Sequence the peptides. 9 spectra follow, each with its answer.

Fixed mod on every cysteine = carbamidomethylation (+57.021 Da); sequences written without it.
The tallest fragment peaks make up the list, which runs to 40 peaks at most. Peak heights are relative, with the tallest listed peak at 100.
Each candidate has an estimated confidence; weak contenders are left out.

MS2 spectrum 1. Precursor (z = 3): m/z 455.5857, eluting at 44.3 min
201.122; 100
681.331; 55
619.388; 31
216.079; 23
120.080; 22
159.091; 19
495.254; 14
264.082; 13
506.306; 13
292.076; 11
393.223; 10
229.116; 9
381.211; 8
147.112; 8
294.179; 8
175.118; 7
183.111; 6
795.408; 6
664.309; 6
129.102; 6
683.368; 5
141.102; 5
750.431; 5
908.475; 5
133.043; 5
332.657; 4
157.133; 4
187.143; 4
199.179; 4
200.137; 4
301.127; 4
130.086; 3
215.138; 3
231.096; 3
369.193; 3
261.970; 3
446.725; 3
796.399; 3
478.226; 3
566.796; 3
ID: LTELLDEFTKR
How sure: fairly high
Monoisotopic mass: 1363.7347 Da
Bonds covered: 4 of 10
Organism: Caenorhabditis elegans
Precursor neutral mass: 1363.735 Da
Marked peaks: 120.080 F immonium, 175.118 y1, 795.408 y6, 908.475 y7, 187.143 a2, 215.138 b2, 796.399 b7-H2O, 566.796 y9-H2O^2

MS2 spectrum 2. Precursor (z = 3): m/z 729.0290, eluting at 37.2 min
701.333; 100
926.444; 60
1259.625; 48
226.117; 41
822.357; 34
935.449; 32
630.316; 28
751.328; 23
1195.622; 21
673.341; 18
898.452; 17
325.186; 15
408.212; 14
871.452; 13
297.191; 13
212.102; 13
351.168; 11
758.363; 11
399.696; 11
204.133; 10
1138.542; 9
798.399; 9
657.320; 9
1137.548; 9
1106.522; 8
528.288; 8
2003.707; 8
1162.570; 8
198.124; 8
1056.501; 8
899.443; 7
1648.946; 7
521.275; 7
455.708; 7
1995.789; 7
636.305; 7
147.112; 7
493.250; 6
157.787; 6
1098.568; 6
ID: WRETQPQPGGILADDM[Oxidation]GLGK
How sure: high
Monoisotopic mass: 2184.0634 Da
Bonds covered: 12 of 19
Organism: Caenorhabditis elegans
Precursor neutral mass: 2184.065 Da
Marked peaks: 701.333 b5, 926.444 b7, 1259.625 y13, 226.117 int(QP), 822.357 y8, 935.449 y9, 630.316 y13^2, 751.328 y7, 1195.622 y13-CH4SO, 673.341 b12-H2O^2, 898.452 a7, 325.186 int(PGGI), 871.452 y9-CH4SO, 212.102 int(PGG), 351.168 b5^2, 758.363 y8-CH4SO, 399.696 b6^2, 204.133 y2, 1138.542 b10 iso1, 798.399 b6, 1137.548 b10, 1162.570 y12, 198.124 int(QP-CO), 521.275 y5, 636.305 y6, 147.112 y1, 1098.568 y12-CH4SO

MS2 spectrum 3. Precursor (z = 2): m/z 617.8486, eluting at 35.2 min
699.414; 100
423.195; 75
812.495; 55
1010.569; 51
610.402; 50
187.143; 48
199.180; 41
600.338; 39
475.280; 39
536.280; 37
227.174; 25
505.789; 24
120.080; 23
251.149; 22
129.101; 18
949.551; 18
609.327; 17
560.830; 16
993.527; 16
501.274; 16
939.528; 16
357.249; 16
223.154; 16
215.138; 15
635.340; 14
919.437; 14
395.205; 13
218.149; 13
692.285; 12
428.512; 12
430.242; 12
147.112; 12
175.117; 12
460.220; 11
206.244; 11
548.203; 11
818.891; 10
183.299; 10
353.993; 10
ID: DGIHIVVATPGR
How sure: high
Monoisotopic mass: 1233.6830 Da
Bonds covered: 7 of 11
Organism: Caenorhabditis elegans
Precursor neutral mass: 1233.683 Da
Marked peaks: 699.414 y7, 423.195 b4, 812.495 y8, 600.338 y6, 475.280 y9^2, 536.280 b5, 251.149 int(IH), 949.551 y9, 609.327 p-NH3^2, 501.274 y5, 223.154 int(IH-CO), 635.340 b6, 430.242 y4, 175.117 y1

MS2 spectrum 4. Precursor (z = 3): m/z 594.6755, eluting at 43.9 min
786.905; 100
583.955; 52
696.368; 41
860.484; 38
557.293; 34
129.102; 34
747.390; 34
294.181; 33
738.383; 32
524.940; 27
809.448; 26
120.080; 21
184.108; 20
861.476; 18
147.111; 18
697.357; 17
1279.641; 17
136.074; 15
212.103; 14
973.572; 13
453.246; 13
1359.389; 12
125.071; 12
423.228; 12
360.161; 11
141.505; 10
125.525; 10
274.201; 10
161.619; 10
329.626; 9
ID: DLKPQNLLINTNGTLK
How sure: fairly high
Monoisotopic mass: 1781.0047 Da
Bonds covered: 5 of 15
Organism: Caenorhabditis elegans
Precursor neutral mass: 1781.005 Da
Marked peaks: 696.368 b6, 860.484 y8, 129.102 y1-H2O, 747.390 y7, 809.448 b7, 147.111 y1, 973.572 y9, 453.246 int(PQNL)

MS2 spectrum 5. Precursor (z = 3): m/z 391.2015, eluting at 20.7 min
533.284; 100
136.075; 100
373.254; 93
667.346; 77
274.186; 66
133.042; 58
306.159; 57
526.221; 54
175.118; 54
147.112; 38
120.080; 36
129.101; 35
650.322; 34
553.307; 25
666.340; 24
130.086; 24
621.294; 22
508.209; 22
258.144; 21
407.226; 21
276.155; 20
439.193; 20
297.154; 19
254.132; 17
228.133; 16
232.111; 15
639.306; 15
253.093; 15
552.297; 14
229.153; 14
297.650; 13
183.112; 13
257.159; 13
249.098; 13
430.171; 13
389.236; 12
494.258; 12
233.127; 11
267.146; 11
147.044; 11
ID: SVHDSLCVVR
How sure: high
Monoisotopic mass: 1170.5815 Da
Bonds covered: 6 of 9
Organism: Caenorhabditis elegans
Precursor neutral mass: 1170.583 Da
Marked peaks: 533.284 y4, 373.254 y3, 274.186 y2, 133.042 C(cam) immonium, 526.221 b5, 175.118 y1, 621.294 b6-H2O, 508.209 b5-H2O, 439.193 b4, 639.306 b6, 253.093 int(HD), 257.159 y2-NH3, 267.146 y4^2

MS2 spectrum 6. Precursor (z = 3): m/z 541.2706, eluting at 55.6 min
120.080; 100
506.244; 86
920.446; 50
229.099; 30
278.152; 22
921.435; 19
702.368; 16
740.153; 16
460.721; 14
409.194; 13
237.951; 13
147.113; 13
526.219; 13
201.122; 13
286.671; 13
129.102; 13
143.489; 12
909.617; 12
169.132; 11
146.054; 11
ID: FGGLHFFNPVPMMK
How sure: fairly high
Monoisotopic mass: 1620.7945 Da
Bonds covered: 5 of 13
Organism: Caenorhabditis elegans
Precursor neutral mass: 1620.790 Da
Marked peaks: 120.080 F immonium, 506.244 y4, 920.446 b8, 229.099 int(PM), 278.152 y2, 702.368 y6, 460.721 b8^2, 409.194 y3, 147.113 y1, 129.102 y1-H2O

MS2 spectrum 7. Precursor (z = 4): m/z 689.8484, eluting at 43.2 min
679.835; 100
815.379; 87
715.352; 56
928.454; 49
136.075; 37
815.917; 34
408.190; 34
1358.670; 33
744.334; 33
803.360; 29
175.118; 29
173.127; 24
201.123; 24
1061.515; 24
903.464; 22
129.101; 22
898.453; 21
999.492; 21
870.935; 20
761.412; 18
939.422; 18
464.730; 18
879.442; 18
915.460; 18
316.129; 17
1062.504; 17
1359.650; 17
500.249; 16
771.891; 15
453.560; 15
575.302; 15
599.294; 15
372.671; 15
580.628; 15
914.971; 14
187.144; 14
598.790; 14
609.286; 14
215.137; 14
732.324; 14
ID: RPDIM[Oxidation]DALAQSIAPSIYEHDDVKR
How sure: fairly high
Monoisotopic mass: 2755.3599 Da
Bonds covered: 9 of 23
Organism: Caenorhabditis elegans
Precursor neutral mass: 2755.364 Da
Marked peaks: 679.835 y11^2, 815.379 b7, 715.352 y12^2, 928.454 b8, 136.075 Y immonium, 408.190 b7^2, 1358.670 y11, 744.334 b6, 175.118 y1, 173.127 int(SI-CO), 201.123 int(SI), 1061.515 y8, 999.492 b9, 870.935 y15-NH3^2, 464.730 b8^2, 879.442 y15^2, 500.249 b9^2, 771.891 y13^2, 453.560 y11^3, 599.294 b11-H2O^2 iso1, 372.671 b6^2, 914.971 y16^2, 598.790 b11-H2O^2

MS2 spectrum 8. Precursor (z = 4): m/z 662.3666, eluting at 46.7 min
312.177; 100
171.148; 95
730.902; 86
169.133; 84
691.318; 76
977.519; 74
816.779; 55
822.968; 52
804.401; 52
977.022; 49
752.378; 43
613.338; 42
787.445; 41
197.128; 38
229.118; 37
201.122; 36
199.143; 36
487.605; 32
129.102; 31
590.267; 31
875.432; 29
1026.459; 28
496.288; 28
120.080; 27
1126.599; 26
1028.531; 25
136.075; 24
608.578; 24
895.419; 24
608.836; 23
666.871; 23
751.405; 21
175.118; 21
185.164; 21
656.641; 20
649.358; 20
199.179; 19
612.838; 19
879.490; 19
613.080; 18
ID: VVPVNGKPEIRPIMQIALTYDHR
How sure: fairly high
Monoisotopic mass: 2645.4476 Da
Bonds covered: 9 of 22
Organism: Caenorhabditis elegans
Precursor neutral mass: 2645.437 Da
Marked peaks: 312.177 y2, 171.148 a2, 691.318 y5, 977.519 y16^2 iso1, 816.779 y21^3, 804.401 y6, 977.022 y16^2, 199.143 b2, 590.267 y4, 875.432 y7, 496.288 int(PEIR), 1126.599 y19^2, 136.075 Y immonium, 751.405 y19^3, 175.118 y1, 612.838 y21^4

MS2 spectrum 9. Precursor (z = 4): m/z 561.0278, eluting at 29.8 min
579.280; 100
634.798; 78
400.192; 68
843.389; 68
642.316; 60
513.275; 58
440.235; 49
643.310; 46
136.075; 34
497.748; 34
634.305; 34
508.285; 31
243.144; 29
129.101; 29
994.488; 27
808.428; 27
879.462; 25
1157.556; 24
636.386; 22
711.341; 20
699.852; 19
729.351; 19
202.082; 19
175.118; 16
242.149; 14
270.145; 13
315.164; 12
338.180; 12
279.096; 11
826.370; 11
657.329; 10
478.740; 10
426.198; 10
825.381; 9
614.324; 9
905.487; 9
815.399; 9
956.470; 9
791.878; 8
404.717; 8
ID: NLSVEDAARLAHEDPDYGLR
How sure: fairly high
Monoisotopic mass: 2240.0822 Da
Bonds covered: 4 of 19
Organism: Bos taurus
Precursor neutral mass: 2240.082 Da
Marked peaks: 634.798 y11-NH3^2, 643.310 y11^2, 136.075 Y immonium, 634.305 y11-H2O^2, 508.285 y4, 175.118 y1, 315.164 b3, 478.740 b9^2, 956.470 b9

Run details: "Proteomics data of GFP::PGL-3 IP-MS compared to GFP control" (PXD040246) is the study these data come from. The specimen is from Caenorhabditis elegans. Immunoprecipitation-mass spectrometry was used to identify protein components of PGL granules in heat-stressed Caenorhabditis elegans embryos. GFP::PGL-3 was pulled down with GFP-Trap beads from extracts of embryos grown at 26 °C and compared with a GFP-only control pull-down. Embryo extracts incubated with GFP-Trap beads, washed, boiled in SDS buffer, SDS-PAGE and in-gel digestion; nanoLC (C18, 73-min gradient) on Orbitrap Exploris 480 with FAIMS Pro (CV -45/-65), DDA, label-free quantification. Sample details: material: embryos; treatment: heat stress (26 °C); extract: GFP-Trap immunoprecipitation. Protease for the digest: trypsin. Peptides were fragmented with HCD and the spectra were recorded on Orbitrap Exploris 480.